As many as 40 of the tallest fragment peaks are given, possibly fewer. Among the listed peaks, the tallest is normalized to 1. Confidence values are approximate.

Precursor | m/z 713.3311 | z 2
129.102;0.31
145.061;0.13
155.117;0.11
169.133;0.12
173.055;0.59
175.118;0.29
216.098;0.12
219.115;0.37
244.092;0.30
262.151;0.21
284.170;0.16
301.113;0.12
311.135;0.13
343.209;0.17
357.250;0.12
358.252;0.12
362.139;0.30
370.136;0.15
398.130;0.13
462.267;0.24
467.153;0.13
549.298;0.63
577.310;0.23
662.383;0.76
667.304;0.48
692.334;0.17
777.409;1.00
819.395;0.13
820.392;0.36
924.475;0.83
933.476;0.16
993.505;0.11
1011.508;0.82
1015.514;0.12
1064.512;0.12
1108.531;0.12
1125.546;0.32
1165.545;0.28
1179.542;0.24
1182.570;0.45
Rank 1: DGAGNSFDLSSLSR
Est. probability: 0.99
Could also be: none close
Intensity explained: 64%
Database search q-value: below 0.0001
Source protein: Cation-independent mannose-6-phosphate receptor (IGF2R, P11717)
Position in protein: 1373-1386
Organism: Homo sapiens
Fragment assignments: 777.409 = y7, 924.475 = y8, 1011.508 = y9, 662.383 = y6, 549.298 = y5, 173.055 = b2, 1182.570 = y11, 1125.546 = y10, 244.092 = b3, 175.118 = y1, 1165.545 = y11-NH3, 462.267 = y4, 262.151 = y2, 145.061 = a2, 398.130 = b5-NH3, 301.113 = b4, 216.098 = a3, 1108.531 = y10-NH3, 993.505 = y9-H2O

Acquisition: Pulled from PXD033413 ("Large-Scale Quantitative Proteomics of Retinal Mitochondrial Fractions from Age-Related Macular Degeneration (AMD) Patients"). The material is from Homo sapiens. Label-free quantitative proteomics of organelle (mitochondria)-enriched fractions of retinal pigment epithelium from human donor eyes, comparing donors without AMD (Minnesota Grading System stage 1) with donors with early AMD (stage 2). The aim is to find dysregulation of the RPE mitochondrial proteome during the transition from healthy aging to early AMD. Sample details: material: retinal pigment epithelium, organelle-enriched fraction; clinical group: early AMD (Minnesota Grading System stage 2). Digestion protease: trypsin. The instrument in this experiment was Orbitrap Fusion Lumos.